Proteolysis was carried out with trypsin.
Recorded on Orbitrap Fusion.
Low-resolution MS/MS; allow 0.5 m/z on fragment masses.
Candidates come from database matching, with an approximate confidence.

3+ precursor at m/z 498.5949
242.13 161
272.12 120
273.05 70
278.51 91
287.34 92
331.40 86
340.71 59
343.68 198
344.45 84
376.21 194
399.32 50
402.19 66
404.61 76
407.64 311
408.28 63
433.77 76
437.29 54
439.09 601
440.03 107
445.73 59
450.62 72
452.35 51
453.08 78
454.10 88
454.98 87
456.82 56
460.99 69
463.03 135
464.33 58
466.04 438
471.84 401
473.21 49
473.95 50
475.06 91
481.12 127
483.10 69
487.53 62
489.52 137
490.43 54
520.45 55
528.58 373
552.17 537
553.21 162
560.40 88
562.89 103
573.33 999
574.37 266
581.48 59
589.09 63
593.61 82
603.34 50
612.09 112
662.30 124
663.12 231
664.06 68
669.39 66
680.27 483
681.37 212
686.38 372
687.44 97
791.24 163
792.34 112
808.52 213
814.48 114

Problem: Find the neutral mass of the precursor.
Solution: 1492.763 Da. Working: subtract the proton mass 1.00728 from the m/z, then multiply by 3.

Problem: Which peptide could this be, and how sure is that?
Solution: (+229.16)-QSQLQQIS(+79.97)PR
Probability: 99%

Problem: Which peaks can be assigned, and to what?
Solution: 272.12 is y2; 340.71 is y5++; 404.61 is y6++; 407.64 is b5++; 439.09 is y3; 440.03 is y3 iso1; 466.04 is parent-H3PO4+++; 471.84 is b6++; 528.58 is b7++; 552.17 is y4; 553.21 is y4 iso1; 562.89 is b8-H3PO4++; 573.33 is b3; 574.37 is b3 iso1; 662.30 is y5-H2O; 669.39 is b4-NH3; 680.27 is y5; 681.37 is y5 iso1; 686.38 is b4; 687.44 is b4 iso1; 814.48 is b5

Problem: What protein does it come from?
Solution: Protein shuttle craft (stc, P40798), residues 347 to 356.

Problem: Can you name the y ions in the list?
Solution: y2, y3, y4, y5 and y6.